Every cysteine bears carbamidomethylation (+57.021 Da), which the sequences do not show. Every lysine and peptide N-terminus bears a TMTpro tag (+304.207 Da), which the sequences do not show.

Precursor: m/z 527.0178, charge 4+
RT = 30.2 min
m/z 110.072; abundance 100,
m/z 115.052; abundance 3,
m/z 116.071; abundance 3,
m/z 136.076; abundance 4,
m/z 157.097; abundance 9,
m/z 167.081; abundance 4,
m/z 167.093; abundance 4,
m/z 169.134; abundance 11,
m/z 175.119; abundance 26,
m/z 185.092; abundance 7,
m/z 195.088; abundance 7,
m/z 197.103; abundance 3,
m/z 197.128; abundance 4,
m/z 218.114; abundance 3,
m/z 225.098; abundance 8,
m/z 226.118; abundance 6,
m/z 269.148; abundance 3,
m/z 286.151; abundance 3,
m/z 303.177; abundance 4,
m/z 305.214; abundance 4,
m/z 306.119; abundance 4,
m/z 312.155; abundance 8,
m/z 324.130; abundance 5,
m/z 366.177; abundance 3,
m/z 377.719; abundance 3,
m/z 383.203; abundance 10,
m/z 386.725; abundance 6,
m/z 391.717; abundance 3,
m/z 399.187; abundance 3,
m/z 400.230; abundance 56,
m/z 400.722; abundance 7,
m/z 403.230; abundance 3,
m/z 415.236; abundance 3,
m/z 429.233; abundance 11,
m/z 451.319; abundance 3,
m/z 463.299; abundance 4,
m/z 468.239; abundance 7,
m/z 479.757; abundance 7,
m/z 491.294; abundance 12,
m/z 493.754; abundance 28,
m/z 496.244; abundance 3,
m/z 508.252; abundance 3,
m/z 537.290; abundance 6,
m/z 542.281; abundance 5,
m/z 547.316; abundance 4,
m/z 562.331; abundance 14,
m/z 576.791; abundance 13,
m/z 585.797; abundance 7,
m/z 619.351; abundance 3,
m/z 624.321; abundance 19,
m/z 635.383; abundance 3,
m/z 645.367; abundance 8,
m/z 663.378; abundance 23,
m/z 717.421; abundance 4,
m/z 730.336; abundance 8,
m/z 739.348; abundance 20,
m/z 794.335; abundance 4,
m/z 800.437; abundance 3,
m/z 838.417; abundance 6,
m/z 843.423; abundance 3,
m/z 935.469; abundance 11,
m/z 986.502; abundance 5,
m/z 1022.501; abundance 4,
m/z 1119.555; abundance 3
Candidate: WATHGEPSPVN[Deamidated]SHPQR
Confidence: near certain, 99%
Chemical formula: C86[13C]7H138N26[15N]2O28; Theoretical neutral mass: 2104.0411 Da; Precursor error: +0.5 ppm; Matched intensity: 88%; Backbone bonds with an ion: 15 of 15; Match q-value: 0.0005; Source protein: Glutamine--fructose-6-phosphate aminotransferase [isomerizing] 1 (GFPT1, Q06210); Species: Homo sapiens; Order not fixed by the main ion series: none
Fragment ions:
m/z 175.119: y_1
m/z 303.177: y_2
m/z 400.230: y_3
m/z 537.290: y_4
m/z 269.148: y_4 2+
m/z 624.321: y_5
m/z 739.348: y_6
m/z 838.417: y_7
m/z 935.469: y_8
m/z 468.239: y_8 2+
m/z 1022.501: y_9
m/z 1119.555: y_10
m/z 491.294: b_1
m/z 562.331: b_2
m/z 663.378: b_3
m/z 800.437: b_4
m/z 400.722: b_4 2+
m/z 429.233: b_5 2+
m/z 986.502: b_6
m/z 493.754: b_6 2+
m/z 542.281: b_7 2+
m/z 585.797: b_8 2+
m/z 286.151: y_2-NH3
m/z 383.203: y_3-NH3
m/z 645.367: b_3-H2O
m/z 391.717: b_4-H2O 2+
m/z 576.791: b_8-H2O 2+
m/z 463.299: a_1
m/z 635.383: a_3
m/z 157.097: internal-PS-CO
m/z 167.081: internal-PS-H2O
m/z 167.093: internal-HG-CO
m/z 169.134: internal-PV-CO
m/z 185.092: internal-PS
m/z 195.088: internal-HG
m/z 197.103: internal-SH-CO
m/z 197.128: internal-PV
m/z 225.098: internal-SH
m/z 226.118: internal-PQ
m/z 306.119: internal-HGE-H2O
m/z 312.155: internal-PVN[Deamidated]
m/z 324.130: internal-HGE
m/z 399.187: internal-SPVN[Deamidated]
m/z 110.072: imm. H
m/z 305.214: intact tag

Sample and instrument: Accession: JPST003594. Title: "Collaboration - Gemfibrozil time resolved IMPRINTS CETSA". Species of origin: Homo sapiens. Sample details: strain: PC3; fraction: 7. The digesting enzyme was trypsin. MS instrument: Q Exactive | fragmentation: HCD.